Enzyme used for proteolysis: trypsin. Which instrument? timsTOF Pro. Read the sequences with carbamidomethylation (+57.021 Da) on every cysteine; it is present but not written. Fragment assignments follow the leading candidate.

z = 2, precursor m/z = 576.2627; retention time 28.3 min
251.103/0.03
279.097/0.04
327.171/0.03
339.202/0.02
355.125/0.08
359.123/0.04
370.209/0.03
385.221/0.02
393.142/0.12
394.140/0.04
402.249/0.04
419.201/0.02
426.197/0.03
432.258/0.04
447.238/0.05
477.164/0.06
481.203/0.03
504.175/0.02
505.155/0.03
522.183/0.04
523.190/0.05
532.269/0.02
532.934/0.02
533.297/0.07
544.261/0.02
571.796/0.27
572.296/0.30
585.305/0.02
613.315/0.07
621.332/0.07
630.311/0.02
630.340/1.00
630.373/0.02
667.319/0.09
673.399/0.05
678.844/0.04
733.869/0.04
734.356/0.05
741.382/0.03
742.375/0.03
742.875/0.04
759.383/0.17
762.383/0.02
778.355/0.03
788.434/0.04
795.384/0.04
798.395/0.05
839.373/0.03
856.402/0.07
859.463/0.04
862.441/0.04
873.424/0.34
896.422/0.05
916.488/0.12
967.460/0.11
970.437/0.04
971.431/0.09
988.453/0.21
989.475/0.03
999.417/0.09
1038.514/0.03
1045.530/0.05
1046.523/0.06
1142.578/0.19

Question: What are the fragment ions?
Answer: 402.25 is y_3, 630.34 is y_5, 759.38 is y_6, 873.42 is y_7, 988.45 is y_8, 279.10 is b_2, 393.14 is b_3, 522.18 is b_4, 385.22 is y_3-NH3, 613.32 is y_5-NH3, 741.38 is y_6-H2O, 856.40 is y_7-NH3, 970.44 is y_8-H2O, 971.43 is y_8-NH3, 504.18 is b_4-H2O, 505.16 is b_4-NH3, 251.10 is a_2, 359.12 is internal DNE

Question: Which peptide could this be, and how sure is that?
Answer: YDNEPMNLR
Estimated confidence: 99%
Probably co-isolated: IQQDVPEGADQIEKR, charge 3, m/z 575.97; its peaks: 370.21 is b_3, 432.26 is y_3, 673.40 is y_5, 859.46 is y_7, 916.49 is y_8, 1045.53 is y_9, 1142.58 is y_10